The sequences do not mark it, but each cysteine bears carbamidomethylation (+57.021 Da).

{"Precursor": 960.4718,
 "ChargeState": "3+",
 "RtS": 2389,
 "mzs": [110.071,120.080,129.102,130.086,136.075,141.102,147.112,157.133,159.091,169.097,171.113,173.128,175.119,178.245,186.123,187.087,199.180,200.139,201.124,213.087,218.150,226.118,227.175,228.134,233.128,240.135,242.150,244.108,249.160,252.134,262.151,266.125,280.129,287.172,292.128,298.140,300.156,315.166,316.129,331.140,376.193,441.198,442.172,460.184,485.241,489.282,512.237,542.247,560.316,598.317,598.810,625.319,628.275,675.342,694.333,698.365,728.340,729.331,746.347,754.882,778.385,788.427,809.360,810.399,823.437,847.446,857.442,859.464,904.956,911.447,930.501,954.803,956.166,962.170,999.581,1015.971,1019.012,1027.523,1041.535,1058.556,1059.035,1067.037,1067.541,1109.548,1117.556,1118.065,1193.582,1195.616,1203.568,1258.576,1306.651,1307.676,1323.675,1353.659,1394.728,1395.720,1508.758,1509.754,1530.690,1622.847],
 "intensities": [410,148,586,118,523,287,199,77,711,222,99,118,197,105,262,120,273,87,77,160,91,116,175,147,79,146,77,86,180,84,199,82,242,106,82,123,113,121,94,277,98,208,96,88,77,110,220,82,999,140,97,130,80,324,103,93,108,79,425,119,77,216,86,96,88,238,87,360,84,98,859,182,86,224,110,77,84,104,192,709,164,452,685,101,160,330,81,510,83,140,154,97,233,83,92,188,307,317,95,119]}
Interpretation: TGW[Oxidation]ERTPDLDAINAQHQAALDALNSR - 0.70
Assigned peaks: 110.071 is Imm-H, 159.091 is Imm-W, 175.119 is y1, 200.139 is int. IN-CO, 213.087 is int. PD, 228.134 is int. IN, 262.151 is y2, 266.125 is int. QH, 300.156 is int. LDA, 315.166 is int. LNS, 376.193 is y3, 441.198 is int. PDLD, 489.282 is y4, 512.237 is int. PDLDA, 560.316 is y5, 598.317 is y11++, 625.319 is int. PDLDAI, 675.342 is y6, 729.331 is b6-H2O, 754.882 is y14++, 788.427 is y7, 859.464 is y8, 930.501 is y9, 954.803 is prec-NH3+++, 1041.535 is y10-NH3, 1058.556 is y10, 1067.037 is y20++, 1067.541 is y20++ M+1, 1117.556 is y21++, 1118.065 is y21++ M+1, 1195.616 is y11, 1258.576 is b11, 1306.651 is y12-NH3, 1323.675 is y12, 1353.659 is b12-H2O, 1394.728 is y13, 1508.758 is y14, 1509.754 is y14 M+1

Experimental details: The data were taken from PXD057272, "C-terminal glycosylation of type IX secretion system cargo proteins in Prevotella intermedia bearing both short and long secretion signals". The sample under study is from Prevotella intermedia ATCC 25611 = DSM 20706. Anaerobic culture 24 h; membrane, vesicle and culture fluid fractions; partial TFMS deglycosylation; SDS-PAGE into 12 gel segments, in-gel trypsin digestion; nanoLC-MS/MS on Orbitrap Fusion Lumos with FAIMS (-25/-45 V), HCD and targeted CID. The sample: strain: ATCC 25611; medium: brain-heart infusion and tryptic soy broth with hemin, vitamin K and cysteine; time: 24 h growth. For digestion, trypsin was used. Spectrometer: Orbitrap Fusion Lumos.